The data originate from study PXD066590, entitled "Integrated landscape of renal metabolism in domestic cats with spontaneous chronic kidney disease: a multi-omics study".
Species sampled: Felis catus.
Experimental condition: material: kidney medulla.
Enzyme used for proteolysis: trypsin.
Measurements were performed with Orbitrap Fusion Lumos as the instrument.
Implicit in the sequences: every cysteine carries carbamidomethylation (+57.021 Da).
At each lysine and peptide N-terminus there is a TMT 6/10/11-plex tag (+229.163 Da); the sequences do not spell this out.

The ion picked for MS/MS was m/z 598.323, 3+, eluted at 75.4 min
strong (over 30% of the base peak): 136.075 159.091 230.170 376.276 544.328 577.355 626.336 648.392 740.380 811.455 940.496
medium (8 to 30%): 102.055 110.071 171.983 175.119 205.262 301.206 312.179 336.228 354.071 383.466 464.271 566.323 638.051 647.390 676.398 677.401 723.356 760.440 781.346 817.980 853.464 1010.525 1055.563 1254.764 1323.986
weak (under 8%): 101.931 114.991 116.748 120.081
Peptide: AYIAYELNSVQHR, probability 0.99
Monoisotopic mass: 1791.9471 Da; Cleavages seen: 10 of 12; Source protein: Acetyl-CoA carboxylase 1 (ACACA, A0ABI8ACI9); Position in protein: 1196-1208; Organism: Felis catus; Precursor neutral mass: 1791.947 Da
Annotation: 648.392 b(4), 940.496 b(6), 740.380 y(6), 136.075 imm. Y, 230.170 tag ion, 811.455 b(5), 577.355 b(3), 626.336 y(5), 175.119 y(1), 723.356 y(6)-NH3, 464.271 b(2), 110.071 imm. H, 853.464 y(7), 102.055 imm. E, 312.179 y(2), 301.206 b(1)